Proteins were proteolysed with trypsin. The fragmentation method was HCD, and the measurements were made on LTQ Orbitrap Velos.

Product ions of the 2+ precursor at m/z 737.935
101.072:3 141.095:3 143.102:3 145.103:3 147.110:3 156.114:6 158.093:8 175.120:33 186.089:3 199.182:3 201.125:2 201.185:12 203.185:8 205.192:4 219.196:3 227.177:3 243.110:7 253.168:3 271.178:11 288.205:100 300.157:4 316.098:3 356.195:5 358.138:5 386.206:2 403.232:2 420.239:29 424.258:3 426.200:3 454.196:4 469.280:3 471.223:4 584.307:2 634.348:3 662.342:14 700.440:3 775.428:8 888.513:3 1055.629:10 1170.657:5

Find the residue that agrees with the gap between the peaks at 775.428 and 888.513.
For a gap of 113.085, the match is leucine or isoleucine (L/I), with residue mass 113.084.

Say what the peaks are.
175.120 → y1+ +R
288.205 → y2+ +L
403.232 → y3+ +D
700.440 → y6+ +LIA
1055.629 → y10+
420.239 → b1+ +[iTRAQ8plex]-N[Deamidated]
662.342 → b4+ +GGQ
775.428 → b5+ +I
888.513 → b6+ +L
158.093 → y1-NH3+
271.178 → y2-NH3+
386.206 → y3-NH3+
634.348 → a4+
186.089 → internal GQ
199.182 → internal IL-CO
227.177 → internal IL
243.110 → internal GGQ
300.157 → internal IAD
356.195 → internal GGQI
101.072 → immonium Q

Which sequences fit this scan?
[iTRAQ8plex]-N[Deamidated]GGQILIADLR - high

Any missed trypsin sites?
No, none.

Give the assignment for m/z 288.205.
The peak at m/z 288.205 is y2+: the last 2 residues (LR), charge 1+.

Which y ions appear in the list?
y1, y2, y3, y6 and y10.